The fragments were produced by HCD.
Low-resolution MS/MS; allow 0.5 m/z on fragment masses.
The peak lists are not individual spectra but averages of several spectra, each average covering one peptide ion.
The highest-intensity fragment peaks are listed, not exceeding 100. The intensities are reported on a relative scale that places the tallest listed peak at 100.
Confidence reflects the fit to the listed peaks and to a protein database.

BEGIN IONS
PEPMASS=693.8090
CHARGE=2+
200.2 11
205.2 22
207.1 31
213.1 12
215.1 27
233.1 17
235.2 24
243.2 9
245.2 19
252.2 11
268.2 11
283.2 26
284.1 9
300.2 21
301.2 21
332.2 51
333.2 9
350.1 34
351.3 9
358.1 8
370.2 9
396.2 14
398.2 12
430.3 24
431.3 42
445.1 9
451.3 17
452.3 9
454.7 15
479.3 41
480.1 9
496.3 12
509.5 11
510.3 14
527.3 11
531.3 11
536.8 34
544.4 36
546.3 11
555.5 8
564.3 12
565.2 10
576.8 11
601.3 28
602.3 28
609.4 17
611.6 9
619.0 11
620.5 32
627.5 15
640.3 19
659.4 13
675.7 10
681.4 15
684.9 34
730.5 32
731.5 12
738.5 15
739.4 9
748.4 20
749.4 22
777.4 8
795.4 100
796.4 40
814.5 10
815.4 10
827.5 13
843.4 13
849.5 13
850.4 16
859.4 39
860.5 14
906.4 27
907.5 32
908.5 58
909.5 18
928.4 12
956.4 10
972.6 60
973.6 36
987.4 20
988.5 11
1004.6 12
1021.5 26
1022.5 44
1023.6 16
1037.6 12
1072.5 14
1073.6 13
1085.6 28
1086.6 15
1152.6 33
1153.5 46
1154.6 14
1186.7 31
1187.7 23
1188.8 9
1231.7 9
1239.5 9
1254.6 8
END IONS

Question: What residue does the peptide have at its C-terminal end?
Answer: That is histidine (H).

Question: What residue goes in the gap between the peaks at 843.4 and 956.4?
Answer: That is a gap of 113.0, so it matches leucine or isoleucine (L/I) (residue mass 113.1).

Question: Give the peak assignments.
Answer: 213.1 (y2 +GH) | 300.2 (y3 +S) | 431.3 (y4 +M) | 544.4 (y5 +L) | 681.4 (y6 +H) | 738.5 (y7 +G) | 795.4 (y8 +G) | 908.5 (y9 +I) | 1037.6 (y10 +E) | 1152.6 (y11 +D) | 576.8 (y11(2+)) | 1239.5 (y12 +S) | 620.5 (y12(2+)) | 235.2 (b2 +FS) | 350.1 (b3 +D) | 479.3 (b4 +E) | 843.4 (b8) | 956.4 (b9 +L) | 1231.7 (b12 +MSG) | 777.4 (y8-H2O) | 332.2 (b3-H2O) | 207.1 (a2) | 451.3 (a4) | 564.3 (a5) | 684.9 (parent-H2O(2+)) | 351.3 (b3 isotope) | 480.1 (b4 isotope) | 739.4 (y7 isotope) | 796.4 (y8 isotope) | 909.5 (y9 isotope)

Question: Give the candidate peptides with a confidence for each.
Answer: FSDEIGGHLMSGH
Confidence: 99%

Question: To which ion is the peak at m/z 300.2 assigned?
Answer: It is y3 at m/z 300.2: the last 3 residues (SGH), charge 1+.

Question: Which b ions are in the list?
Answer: b2, b3, b4, b8, b9 and b12.

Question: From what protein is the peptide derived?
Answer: Riboflavin synthase (ribC, P0AFU8), residues 90 to 102.